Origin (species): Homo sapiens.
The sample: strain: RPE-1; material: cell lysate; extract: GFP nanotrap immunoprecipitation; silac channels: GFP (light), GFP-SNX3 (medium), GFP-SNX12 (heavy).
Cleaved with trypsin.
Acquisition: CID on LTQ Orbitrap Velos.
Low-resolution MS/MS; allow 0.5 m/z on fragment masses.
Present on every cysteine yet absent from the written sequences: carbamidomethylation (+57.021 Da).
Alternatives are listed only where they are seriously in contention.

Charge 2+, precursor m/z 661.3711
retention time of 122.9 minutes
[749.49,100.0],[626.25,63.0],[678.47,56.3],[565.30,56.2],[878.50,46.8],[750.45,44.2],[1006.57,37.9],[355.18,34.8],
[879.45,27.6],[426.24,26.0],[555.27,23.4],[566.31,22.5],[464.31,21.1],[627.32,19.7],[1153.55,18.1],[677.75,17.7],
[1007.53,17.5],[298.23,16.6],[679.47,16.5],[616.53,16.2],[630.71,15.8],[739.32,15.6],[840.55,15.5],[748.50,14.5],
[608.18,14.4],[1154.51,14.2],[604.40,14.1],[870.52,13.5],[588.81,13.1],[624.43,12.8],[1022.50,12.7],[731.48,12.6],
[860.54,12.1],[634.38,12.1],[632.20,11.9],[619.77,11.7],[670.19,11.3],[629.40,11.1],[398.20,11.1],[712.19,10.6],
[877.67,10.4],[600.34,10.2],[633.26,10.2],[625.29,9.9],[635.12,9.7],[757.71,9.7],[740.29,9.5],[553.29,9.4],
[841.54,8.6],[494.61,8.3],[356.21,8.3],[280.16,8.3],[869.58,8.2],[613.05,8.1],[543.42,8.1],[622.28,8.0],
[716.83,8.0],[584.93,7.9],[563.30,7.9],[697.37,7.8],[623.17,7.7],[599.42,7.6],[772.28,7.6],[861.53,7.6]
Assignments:
- 355.18: b3-H2O
- 356.21: b3-H2O M+1
- 426.24: b4-H2O
- 464.31: y4
- 555.27: b5-H2O
- 565.30: y5
- 566.31: y5 M+1
- 626.25: b6-H2O
- 627.32: b6-H2O M+1
- 678.47: y6
- 679.47: y6 M+1
- 731.48: y7-H2O
- 739.32: b7-H2O
- 740.29: b7-H2O M+1
- 749.49: y7
- 750.45: y7 M+1
- 860.54: y8-H2O
- 878.50: y8
- 879.45: y8 M+1
- 1006.57: y10
- 1007.53: y10 M+1
- 1153.55: b11-H2O
- 1154.51: b11-H2O M+1
Putative peptide: EWGAEALTSLIK[Label:2H(4)], 99%
Modifications: a SILAC label on K12; Formula: C60H92[2H]4N14O19; Monoisotopic mass: 1320.7227 Da; Precursor error: +3.7 ppm; Matched intensity: 61%; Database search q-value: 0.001; Taxon: Homo sapiens; Precursor neutral mass: 1320.728 Da